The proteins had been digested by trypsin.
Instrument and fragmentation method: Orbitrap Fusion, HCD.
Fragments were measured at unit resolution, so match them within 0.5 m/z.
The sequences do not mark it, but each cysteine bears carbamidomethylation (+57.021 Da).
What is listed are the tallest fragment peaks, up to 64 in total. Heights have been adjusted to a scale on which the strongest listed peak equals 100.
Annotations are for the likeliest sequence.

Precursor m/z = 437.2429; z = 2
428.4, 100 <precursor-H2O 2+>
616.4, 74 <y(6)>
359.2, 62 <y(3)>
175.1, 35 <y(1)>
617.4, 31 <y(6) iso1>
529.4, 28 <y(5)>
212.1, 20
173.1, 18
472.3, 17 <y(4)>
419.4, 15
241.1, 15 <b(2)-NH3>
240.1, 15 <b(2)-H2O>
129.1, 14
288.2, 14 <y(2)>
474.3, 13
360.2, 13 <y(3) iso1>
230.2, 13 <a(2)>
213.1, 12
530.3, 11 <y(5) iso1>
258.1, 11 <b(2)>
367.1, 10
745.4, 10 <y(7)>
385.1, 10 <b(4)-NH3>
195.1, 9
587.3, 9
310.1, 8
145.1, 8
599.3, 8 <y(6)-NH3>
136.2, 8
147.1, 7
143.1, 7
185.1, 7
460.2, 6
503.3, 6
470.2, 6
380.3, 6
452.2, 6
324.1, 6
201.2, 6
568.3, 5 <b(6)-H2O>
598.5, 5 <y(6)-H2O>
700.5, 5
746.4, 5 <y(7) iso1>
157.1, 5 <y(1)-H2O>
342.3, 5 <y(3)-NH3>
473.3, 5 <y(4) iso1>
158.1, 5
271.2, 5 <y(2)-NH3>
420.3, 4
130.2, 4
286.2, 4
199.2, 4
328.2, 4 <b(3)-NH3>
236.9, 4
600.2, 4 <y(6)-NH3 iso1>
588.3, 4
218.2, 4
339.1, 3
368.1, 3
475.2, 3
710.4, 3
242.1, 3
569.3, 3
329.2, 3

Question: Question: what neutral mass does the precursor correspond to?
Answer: Applying (m/z − 1.00728) × 2 yields 872.471 Da.

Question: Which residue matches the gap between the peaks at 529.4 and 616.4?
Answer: A gap of 87.0 fits serine (S), residue mass 87.0.

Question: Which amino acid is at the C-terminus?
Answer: R, arginine.

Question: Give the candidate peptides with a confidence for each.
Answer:
- QESGIALR	almost certain, 99%

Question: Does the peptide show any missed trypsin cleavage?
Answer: None.

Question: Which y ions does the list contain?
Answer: y1, y2, y3, y4, y5, y6 and y7.